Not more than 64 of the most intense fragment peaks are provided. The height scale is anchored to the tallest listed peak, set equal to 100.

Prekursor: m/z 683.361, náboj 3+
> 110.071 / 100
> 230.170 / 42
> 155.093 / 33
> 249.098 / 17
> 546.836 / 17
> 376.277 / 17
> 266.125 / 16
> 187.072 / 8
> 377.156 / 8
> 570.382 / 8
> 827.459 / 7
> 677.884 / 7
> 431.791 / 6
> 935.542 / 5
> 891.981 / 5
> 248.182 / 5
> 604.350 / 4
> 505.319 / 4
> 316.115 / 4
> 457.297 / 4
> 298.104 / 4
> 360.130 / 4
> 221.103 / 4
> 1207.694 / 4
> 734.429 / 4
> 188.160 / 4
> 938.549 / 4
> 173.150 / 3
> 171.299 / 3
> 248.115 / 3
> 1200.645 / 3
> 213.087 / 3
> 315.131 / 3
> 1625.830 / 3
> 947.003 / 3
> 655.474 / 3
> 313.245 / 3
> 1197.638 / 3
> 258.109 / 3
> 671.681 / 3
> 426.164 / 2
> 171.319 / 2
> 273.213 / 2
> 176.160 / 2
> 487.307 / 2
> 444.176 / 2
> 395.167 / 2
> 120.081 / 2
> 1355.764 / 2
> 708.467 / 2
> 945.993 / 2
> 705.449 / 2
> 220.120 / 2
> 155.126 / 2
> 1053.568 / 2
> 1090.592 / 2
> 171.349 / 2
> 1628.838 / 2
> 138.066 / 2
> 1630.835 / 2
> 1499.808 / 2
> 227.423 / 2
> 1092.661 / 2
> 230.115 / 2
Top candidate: HQEGEIFDTEK[+229.1629]EK[+229.1629] - firm
Calculated monoisotopic mass: 2047.0628 Da
Bond coverage: 9 of 12
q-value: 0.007
Protein match: Large ribosomal subunit protein eL6 (RPL6, Q02878)
Residues: 227-239
Protein's organism: Homo sapiens
Stretches of unproven order: H1-Q2, G4-E5, T9-E10
Identified fragments: imm H = 110.071, imm F = 120.081, EG internal = 187.072, QE-CO internal = 230.115, tag ion = 230.170, b2-H2O = 248.115, b2-NH3 = 249.098, QE internal = 258.109, b2 = 266.125, EGE-H2O internal = 298.104, QEG internal = 315.131, EGE internal = 316.115, y1 = 376.277, b3-H2O = 377.156, b3 = 395.167, y3 2+ = 431.791, QEGE internal = 444.176, y2-H2O = 487.307, y2 = 505.319, y5 2+ = 546.836, y6 2+ = 604.350, y7 2+ = 677.884, y8 2+ = 734.429, y10 2+ = 827.459, y11 2+ = 891.981, y12-H2O 2+ = 947.003, y5 = 1092.661, y6 = 1207.694

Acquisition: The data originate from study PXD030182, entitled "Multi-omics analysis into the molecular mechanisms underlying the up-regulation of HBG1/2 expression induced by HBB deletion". The sample analysed here came from Homo sapiens. Recorded for this sample: strain: HUDEP2; material: cells; mixed conditions: wild type and HBB knockout. Proteins were proteolysed with trypsin. These are HCD spectra acquired on LTQ Orbitrap.